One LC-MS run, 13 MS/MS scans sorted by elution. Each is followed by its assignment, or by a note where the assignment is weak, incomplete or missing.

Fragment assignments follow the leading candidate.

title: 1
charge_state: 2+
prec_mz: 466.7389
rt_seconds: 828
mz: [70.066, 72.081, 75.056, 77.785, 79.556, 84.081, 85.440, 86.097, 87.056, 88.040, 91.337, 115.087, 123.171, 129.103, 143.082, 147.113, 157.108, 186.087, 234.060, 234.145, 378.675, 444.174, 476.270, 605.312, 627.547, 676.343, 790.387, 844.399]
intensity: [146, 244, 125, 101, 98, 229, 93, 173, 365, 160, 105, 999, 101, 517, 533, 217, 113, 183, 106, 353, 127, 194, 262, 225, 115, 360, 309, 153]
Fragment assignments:
y1	147.113
y2	234.145
y4	476.270
y5	605.312
y6	676.343
y7	790.387
b2	143.082
y1-18	129.103
y8-17	844.399
a2	115.087
internal AN	186.087
internal NAEE	444.174
imm K-17	84.081
imm L/I	86.097
imm N	87.056
Best hit: AANAEEISK [confident]
Monoisotopic mass: 931.4611 Da
Matched intensity: 76%
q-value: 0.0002
Taxon: Anaerostipes caccae
Stretches of unproven order: E6-I7

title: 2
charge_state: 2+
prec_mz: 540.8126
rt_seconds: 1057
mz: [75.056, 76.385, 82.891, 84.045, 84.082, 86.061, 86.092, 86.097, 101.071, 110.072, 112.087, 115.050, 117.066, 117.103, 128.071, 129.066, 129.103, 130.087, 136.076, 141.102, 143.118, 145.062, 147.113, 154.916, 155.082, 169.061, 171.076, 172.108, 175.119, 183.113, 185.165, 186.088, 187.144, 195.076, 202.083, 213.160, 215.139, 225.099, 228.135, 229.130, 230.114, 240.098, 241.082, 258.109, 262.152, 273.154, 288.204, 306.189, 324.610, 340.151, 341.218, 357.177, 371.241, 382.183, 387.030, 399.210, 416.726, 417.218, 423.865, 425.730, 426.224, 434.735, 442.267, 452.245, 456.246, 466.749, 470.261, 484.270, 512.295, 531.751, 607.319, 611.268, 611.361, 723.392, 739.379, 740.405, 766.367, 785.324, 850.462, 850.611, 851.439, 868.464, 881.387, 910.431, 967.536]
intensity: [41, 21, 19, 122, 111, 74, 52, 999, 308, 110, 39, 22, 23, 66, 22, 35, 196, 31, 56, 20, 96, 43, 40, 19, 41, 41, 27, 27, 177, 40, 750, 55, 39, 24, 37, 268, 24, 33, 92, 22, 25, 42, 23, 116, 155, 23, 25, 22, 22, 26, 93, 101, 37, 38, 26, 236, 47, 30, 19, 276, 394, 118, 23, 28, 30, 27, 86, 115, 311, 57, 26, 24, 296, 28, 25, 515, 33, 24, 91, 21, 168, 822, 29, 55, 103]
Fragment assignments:
y1	175.119
y2	262.152
y3	399.210
y4	512.295
y5	611.361
y5^2	306.189
y6	740.405
y7	868.464
y7^2	434.735
y8	967.536
y8^2	484.270
b2	213.160
b3	341.218
b4	470.261
y3-17	382.183
y7-18	850.462
y7-17	851.439
y7-18^2	425.730
y7-17^2	426.224
b4-18	452.245
a2	185.165
a4	442.267
internal HS	225.099
internal VQ	228.135
internal QE-28	230.114
internal QE-18	240.098
internal QE	258.109
internal VQE	357.177
internal VQEV	456.246
imm E-18	84.045
imm L/I	86.097
imm Q	101.071
imm H	110.072
imm R-17	112.087
Best hit: IVQEVLHSR [confident]
Monoisotopic mass: 1079.6087 Da
Matched intensity: 78%
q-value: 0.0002
Taxon: Anaerostipes caccae
Stretches of unproven order: none

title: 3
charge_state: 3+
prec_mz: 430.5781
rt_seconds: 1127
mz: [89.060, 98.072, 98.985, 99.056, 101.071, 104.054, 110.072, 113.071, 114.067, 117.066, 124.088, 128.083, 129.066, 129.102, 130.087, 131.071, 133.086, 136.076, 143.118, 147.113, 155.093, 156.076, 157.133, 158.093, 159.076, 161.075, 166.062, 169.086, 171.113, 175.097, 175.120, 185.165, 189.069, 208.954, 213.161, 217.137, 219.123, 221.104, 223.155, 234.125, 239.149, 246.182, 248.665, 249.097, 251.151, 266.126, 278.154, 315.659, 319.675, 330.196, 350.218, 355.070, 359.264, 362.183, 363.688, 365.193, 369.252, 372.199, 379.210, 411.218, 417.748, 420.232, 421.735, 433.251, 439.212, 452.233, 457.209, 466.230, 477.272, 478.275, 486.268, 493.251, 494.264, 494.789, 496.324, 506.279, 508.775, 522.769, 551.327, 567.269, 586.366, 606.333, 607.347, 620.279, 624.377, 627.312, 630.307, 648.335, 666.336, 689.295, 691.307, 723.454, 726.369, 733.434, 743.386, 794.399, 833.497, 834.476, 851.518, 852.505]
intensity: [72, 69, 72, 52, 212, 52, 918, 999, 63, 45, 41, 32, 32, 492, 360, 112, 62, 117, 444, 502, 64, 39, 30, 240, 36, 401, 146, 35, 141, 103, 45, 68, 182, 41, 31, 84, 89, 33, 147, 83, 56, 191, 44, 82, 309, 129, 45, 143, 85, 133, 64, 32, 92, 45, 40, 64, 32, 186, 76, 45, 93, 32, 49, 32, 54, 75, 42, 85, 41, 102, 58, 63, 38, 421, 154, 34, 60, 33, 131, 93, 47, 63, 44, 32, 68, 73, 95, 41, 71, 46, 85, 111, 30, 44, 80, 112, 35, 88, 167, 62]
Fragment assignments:
y1	147.113
y2	246.182
y3	359.264
y4	496.324
y4^2	248.665
y5	624.377
y6	723.454
y7	851.518
y8^2	494.789
y8^3	330.196
y9^2	551.327
b2	189.069
b4	439.212
b5	567.269
b6	666.336
b7	794.399
b8^2	466.230
b9^2	522.769
y1-18	129.102
y1-17	130.087
y5-17	607.347
y7-17	834.476
y7-17^2	417.748
y8-17^2	486.268
b6-18	648.335
a2	161.075
a4	411.218
internal HLV	350.218
internal HQV	365.193
internal IHQ	379.210
internal IHQV	478.275
internal HQVQ	493.251
imm Q	101.071
imm M	104.054
imm H	110.072
Best hit: GMIHQVQHLVK [confident]
Monoisotopic mass: 1288.7074 Da
Matched intensity: 49%
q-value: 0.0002
Taxon: Anaerostipes caccae
Stretches of unproven order: G1-M2

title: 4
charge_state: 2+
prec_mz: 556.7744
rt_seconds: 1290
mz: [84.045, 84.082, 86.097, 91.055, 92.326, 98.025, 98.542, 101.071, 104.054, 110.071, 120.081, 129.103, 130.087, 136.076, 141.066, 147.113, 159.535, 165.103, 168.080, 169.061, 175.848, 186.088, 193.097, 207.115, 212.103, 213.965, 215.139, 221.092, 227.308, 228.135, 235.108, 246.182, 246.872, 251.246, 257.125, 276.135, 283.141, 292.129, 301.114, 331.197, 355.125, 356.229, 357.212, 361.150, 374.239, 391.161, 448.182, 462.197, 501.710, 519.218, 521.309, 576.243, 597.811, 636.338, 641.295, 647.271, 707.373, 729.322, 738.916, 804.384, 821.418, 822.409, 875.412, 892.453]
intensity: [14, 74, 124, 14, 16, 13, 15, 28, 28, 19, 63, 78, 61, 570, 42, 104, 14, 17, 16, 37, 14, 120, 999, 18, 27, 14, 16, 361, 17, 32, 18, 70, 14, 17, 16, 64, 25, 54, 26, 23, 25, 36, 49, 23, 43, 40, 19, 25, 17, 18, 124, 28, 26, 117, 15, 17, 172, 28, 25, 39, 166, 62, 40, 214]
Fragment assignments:
y1	147.113
y2	246.182
y3	374.239
y4	521.309
y5	636.338
y6	707.373
y7	821.418
y8	892.453
b2	221.092
b3	292.129
y1-18	129.103
y1-17	130.087
y3-18	356.229
y3-17	357.212
y7-17	804.384
a2	193.097
internal AN	186.088
internal YA-28	207.115
internal QV	228.135
internal YA	235.108
internal ANA	257.125
internal FQ	276.135
internal NAD	301.114
internal DFQ	391.161
internal NADF	448.182
internal ADFQ	462.197
imm Q-17	84.045
imm K-17	84.082
imm Q	101.071
imm F	120.081
imm Y	136.076
Best hit: GYANADFQVK [confident]
Monoisotopic mass: 1111.5298 Da
Matched intensity: 82%
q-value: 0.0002
Taxon: Anaerostipes caccae
Stretches of unproven order: G1-Y2

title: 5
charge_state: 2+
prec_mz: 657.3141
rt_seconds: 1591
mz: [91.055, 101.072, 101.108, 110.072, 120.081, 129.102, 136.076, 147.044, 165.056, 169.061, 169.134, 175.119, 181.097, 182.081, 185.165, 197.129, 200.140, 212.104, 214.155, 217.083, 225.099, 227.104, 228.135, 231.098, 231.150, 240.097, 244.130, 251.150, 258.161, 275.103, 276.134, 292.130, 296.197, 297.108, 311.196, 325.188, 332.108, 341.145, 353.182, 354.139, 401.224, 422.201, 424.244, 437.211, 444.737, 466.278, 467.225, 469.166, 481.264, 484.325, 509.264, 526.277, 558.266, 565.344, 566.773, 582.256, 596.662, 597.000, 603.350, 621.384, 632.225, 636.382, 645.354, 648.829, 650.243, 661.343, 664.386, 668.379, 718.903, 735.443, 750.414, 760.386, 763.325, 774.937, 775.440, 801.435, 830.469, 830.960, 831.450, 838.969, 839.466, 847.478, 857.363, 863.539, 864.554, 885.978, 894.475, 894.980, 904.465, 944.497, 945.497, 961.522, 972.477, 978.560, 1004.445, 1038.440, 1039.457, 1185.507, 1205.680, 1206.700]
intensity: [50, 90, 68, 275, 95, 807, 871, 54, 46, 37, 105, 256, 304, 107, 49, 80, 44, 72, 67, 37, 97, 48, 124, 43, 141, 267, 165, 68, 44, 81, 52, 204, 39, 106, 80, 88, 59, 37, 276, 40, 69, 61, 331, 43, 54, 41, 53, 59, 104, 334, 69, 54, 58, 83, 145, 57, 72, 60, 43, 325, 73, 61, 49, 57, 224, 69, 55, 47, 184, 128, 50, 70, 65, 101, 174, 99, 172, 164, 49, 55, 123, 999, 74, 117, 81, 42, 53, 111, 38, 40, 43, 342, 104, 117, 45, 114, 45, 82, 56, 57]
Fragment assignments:
y1	182.081
y2	297.108
y5	650.243
y6	763.325
y8	1038.440
y9	1185.507
b5	664.386
b6	801.435
b6^2	401.224
b7^2	444.737
b8^2	509.264
b9^2	566.773
y5-18	632.225
b2-18	258.161
b9-17^2	558.266
a1	101.108
a5	636.382
internal SED	332.108
internal HSE	354.139
internal IHSE	467.225
internal HSED	469.166
internal FQIH	526.277
imm Q	101.072
imm H	110.072
imm F	120.081
imm Y	136.076
Best hit: KFFQIHSEDY [confident]
Monoisotopic mass: 1312.6088 Da
Matched intensity: 25%
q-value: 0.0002
Taxon: Anaerostipes caccae
Stretches of unproven order: F3-Q4

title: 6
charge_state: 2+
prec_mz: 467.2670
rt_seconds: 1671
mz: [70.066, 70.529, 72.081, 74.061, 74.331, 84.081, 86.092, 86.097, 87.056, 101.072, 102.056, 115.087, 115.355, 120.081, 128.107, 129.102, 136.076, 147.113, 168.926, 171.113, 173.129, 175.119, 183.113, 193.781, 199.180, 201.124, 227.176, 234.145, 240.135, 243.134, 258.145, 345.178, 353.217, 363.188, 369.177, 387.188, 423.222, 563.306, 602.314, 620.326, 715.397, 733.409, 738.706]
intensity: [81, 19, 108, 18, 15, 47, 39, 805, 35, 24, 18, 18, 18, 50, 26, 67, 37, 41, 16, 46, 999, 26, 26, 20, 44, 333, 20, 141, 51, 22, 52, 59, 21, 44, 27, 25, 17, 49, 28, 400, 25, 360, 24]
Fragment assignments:
y1	147.113
y2	234.145
y3	363.188
y5	563.306
y6	620.326
y7	733.409
b2	201.124
y1-18	129.102
y3-18	345.178
y6-18	602.314
y7-18	715.397
b2-18	183.113
b4-18	353.217
a2	173.129
internal IG	171.113
internal LI-28	199.180
internal LI	227.176
internal IGS-18	240.135
internal LE	243.134
internal IGS	258.145
internal GSLE	387.188
imm K-17	84.081
imm L/I	86.097
imm E	102.056
Best hit: SLIGSLESK [confident]
Monoisotopic mass: 932.5179 Da
Matched intensity: 86%
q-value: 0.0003
Taxon: Anaerostipes caccae
Stretches of unproven order: S1-L2, S5-L6

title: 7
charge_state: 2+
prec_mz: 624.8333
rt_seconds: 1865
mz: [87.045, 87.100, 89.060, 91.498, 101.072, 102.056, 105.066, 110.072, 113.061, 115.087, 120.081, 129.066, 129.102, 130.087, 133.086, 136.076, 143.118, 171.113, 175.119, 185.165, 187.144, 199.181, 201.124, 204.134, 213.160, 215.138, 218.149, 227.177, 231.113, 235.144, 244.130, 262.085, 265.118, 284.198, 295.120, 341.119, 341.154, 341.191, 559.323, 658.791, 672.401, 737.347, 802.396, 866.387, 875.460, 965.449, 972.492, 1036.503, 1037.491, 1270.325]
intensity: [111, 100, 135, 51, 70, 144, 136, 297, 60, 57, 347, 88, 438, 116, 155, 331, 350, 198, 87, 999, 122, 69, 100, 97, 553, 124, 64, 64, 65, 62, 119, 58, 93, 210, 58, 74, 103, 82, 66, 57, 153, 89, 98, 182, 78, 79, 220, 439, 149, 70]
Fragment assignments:
y2	204.134
y7	737.347
y8	866.387
y9	965.449
y10	1036.503
b2	213.160
b3	284.198
y1-18	129.102
y1-17	130.087
y8-64	802.396
a2	185.165
imm E	102.056
Best hit: IVAVEDM[+15.9949]GTLGK [probable]
Monoisotopic mass: 1247.6431 Da
Matched intensity: 43%
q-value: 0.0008
Taxon: Anaerostipes caccae
Stretches of unproven order: I1-V2, D6-L10, G11-K12

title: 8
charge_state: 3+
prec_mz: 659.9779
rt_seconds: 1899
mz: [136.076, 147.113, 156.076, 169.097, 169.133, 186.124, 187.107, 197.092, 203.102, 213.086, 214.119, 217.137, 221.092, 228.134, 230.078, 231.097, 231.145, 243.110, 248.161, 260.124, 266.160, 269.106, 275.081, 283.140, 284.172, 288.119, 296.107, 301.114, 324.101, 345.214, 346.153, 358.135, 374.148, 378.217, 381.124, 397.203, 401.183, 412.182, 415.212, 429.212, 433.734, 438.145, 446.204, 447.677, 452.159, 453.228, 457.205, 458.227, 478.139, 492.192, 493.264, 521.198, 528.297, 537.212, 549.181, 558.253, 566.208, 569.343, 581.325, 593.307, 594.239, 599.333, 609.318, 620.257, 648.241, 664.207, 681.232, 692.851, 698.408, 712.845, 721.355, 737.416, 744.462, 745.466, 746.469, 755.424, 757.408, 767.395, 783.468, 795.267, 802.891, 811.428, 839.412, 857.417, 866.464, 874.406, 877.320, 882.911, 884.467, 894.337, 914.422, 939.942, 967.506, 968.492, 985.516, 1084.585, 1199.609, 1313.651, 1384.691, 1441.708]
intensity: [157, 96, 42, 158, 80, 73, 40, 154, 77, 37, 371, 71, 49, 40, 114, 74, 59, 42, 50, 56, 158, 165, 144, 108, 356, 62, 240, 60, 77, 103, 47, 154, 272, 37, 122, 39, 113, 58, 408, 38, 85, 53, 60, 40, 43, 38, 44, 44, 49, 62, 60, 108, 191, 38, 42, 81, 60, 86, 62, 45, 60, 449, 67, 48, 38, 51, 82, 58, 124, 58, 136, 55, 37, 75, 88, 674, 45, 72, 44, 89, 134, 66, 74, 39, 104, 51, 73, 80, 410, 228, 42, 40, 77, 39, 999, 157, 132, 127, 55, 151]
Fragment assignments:
y1	147.113
y2	284.172
y3	415.212
y4	528.297
y5	599.333
y6	698.408
y7	755.424
y7^2	378.217
y8	884.467
y9	985.516
y9^2	493.264
y10	1084.585
y11	1199.609
y12	1313.651
y13	1384.691
y13^2	692.851
y14	1441.708
y14^2	721.355
y15^2	802.891
y16^2	882.911
b2	214.119
b3	374.148
b4	537.212
b5	594.239
b8	894.337
y2-18	266.160
y3-18	397.203
y8-18	866.464
y8-18^2	433.734
y9-18	967.506
y9-17	968.492
y14-17^2	712.845
b2-17	197.092
b6-17	648.241
b8-17	877.320
a2	186.124
a3	346.153
internal TE-28	203.102
internal TE-18	213.086
internal YG	221.092
internal GVA	228.134
internal ND	230.078
internal TE	231.097
internal GAN	243.110
internal MH	269.106
internal NC[+57.0215]	275.081
internal TEG	288.119
internal C[+57.0215]Y-28	296.107
internal AND	301.114
internal C[+57.0215]Y	324.101
internal GAND	358.135
internal C[+57.0215]YG	381.124
internal NC[+57.0215]Y	438.145
internal C[+57.0215]YGA	452.159
internal AIMH	453.228
imm Y	136.076
Best hit: VNC[+57.0215]YGANDVTEGVAIMHK [confident]
Monoisotopic mass: 1976.9084 Da
Matched intensity: 75%
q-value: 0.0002
Taxon: Anaerostipes caccae
Stretches of unproven order: V1-N2

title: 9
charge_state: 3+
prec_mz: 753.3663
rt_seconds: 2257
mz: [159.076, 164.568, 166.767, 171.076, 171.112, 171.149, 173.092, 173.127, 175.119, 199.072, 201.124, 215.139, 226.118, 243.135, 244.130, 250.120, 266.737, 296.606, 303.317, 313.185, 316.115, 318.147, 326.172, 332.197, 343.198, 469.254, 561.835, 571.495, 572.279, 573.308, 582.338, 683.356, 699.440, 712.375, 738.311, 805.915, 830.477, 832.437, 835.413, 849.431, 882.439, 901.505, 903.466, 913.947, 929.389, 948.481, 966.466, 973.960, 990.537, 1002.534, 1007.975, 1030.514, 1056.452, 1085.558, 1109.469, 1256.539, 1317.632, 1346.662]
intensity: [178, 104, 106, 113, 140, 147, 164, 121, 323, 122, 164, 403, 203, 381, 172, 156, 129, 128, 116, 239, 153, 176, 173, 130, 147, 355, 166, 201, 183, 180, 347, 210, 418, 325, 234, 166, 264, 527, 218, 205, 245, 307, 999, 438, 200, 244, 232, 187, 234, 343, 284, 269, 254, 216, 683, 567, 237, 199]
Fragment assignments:
y4	332.197
y5	469.254
y6	582.338
y8	832.437
y9	903.466
y10	1002.534
b10	1109.469
b11	1256.539
y3-17	244.130
b4-18^2	243.135
Best hit: RFAQM[+15.9949]ESADGFVASYIHAGGK [probable]
Monoisotopic mass: 2257.0586 Da
Matched intensity: 31%
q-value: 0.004
Taxon: Anaerostipes caccae
Stretches of unproven order: R1-G10, S14-Y15, A18-K21

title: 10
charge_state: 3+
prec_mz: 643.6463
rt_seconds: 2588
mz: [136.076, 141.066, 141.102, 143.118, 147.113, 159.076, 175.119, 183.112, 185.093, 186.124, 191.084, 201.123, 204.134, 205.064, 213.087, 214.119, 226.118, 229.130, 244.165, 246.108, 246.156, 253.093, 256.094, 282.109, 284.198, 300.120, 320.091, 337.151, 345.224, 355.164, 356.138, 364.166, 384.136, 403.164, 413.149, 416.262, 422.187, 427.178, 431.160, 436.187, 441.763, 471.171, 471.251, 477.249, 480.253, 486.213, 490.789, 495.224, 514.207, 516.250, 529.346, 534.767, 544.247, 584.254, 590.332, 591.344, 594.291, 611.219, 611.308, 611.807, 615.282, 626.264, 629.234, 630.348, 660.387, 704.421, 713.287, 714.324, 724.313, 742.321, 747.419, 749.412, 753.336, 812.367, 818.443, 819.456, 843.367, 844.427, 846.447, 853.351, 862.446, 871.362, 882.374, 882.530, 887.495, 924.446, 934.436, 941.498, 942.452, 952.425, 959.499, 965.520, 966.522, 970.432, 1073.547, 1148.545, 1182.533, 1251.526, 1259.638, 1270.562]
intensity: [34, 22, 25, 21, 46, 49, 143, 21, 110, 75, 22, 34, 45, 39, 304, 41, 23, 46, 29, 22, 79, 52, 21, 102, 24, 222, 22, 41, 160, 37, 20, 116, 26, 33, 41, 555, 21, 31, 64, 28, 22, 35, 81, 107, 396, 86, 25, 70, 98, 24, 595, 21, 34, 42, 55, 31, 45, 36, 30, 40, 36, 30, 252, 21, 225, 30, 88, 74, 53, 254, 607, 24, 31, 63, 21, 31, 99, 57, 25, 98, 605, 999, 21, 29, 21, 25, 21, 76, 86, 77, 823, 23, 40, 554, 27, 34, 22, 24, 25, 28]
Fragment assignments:
y1	175.119
y2	246.156
y3	345.224
y4	416.262
y5	529.346
y6	660.387
y7	747.419
y8	862.446
y9	959.499
y9^2	480.253
b2	159.076
b3	246.108
b5	514.207
b6	629.234
b7	742.321
b8	871.362
b8^2	436.187
b9	970.432
y2-17	229.130
y9-18^2	471.251
b2-18	141.066
b6-18	611.219
b7-18	724.313
b8-18	853.351
b8-18^2	427.178
b9-18	952.425
b12-18	1251.526
b12-18^2	626.264
a5	486.213
a7	714.324
a8	843.367
internal PD-28	185.093
internal PD	213.087
internal HD	253.093
internal PDS-18	282.109
internal LAV	284.198
internal PDS	300.120
internal SMH	356.138
internal MHD	384.136
internal PDSM	431.160
internal HDLE	495.224
internal PDSML	544.247
internal PDSMLA	615.282
Best hit: SASMHDLEVPDSMLAVAR [confident]
Monoisotopic mass: 1927.9132 Da
Matched intensity: 79%
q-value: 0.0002
Taxon: Anaerostipes caccae
Stretches of unproven order: S1-A2, M4-H5
Further peaks fit a co-eluting peptide: M[+15.9949]GDFDLILC[+57.0215]GK, charge 2, m/z 642.80; its peaks: y1 147.113, y2 204.134, b2 205.064, b3 320.091, y3 364.166, y4 477.249, y5 590.332, y7 818.443, y8 965.520

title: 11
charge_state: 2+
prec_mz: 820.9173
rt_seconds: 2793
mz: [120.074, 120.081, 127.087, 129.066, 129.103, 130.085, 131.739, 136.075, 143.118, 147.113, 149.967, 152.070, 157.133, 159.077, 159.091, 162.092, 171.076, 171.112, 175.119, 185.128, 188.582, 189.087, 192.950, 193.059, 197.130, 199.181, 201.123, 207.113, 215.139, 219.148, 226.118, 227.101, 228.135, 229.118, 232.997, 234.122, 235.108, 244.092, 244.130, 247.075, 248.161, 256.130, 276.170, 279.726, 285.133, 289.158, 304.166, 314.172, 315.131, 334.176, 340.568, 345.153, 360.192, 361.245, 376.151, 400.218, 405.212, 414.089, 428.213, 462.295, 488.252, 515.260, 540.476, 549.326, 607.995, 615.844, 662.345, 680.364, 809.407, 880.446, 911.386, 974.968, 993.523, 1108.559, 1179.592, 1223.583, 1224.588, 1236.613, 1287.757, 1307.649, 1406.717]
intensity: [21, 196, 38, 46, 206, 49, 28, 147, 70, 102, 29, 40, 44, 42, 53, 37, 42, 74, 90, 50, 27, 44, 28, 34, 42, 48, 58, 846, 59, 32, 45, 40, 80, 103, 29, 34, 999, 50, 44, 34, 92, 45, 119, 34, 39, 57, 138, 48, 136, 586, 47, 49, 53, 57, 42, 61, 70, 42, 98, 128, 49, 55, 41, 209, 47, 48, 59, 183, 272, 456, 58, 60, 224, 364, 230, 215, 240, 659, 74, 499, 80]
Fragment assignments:
y1	147.113
y2	248.161
y3	361.245
y4	462.295
y5	549.326
y6	680.364
y7	809.407
y8	880.446
y9	993.523
y10	1108.559
y11	1179.592
y12	1236.613
y13	1307.649
y14	1406.717
b2	235.108
b3	334.176
b4	405.212
y1-18	129.103
y1-17	130.085
b6-18	515.260
a2	207.113
internal AG	129.066
internal VA-28	143.118
internal IA-28	157.133
internal ST-18	171.076
internal VA	171.112
internal IA	185.128
internal ST	189.087
internal TL-18	197.130
internal DI-28	201.123
internal TL	215.139
internal VAG	228.135
internal DI	229.118
internal GAD	244.092
internal IAE	314.172
internal AGAD	315.131
imm F	120.081
Best hit: SFVAGADIAEMSTLTK [confident]
Monoisotopic mass: 1639.8127 Da
Matched intensity: 74%
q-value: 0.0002
Taxon: Anaerostipes caccae
Stretches of unproven order: S1-F2

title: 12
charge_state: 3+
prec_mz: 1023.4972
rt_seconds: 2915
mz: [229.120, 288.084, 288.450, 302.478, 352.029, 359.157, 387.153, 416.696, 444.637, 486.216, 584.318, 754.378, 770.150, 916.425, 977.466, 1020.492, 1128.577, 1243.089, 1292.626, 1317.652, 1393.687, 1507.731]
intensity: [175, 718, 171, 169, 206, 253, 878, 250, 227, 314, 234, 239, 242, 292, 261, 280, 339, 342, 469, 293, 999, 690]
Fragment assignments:
y12	1393.687
y13	1507.731
b3	288.084
b4	387.153
b5	486.216
a4	359.157
internal LD	229.120
Best hit: DGDVVVLDGATGEAYVNPEDSVLEDYKAK [possible]

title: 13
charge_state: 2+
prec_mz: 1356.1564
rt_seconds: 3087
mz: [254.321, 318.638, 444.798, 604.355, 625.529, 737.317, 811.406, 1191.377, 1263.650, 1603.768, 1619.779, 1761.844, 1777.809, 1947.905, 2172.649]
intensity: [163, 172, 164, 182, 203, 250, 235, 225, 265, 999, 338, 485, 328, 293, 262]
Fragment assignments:
y5	604.355
y15	1603.768
y17	1761.844
y19	1947.905
Best hit: GISM[+15.9949]FLVDAGTPGLSTGNEEDKMGIR [possible]

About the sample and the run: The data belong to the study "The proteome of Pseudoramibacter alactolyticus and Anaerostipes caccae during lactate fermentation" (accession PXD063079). Species listed for the study: Anaerostipes caccae and Pseudoramibacter alactolyticus. Conditions of this sample: material: cells; time: mid-exponential phase. Digested with trypsin. The instrument was Q Exactive, and the fragmentation method was HCD.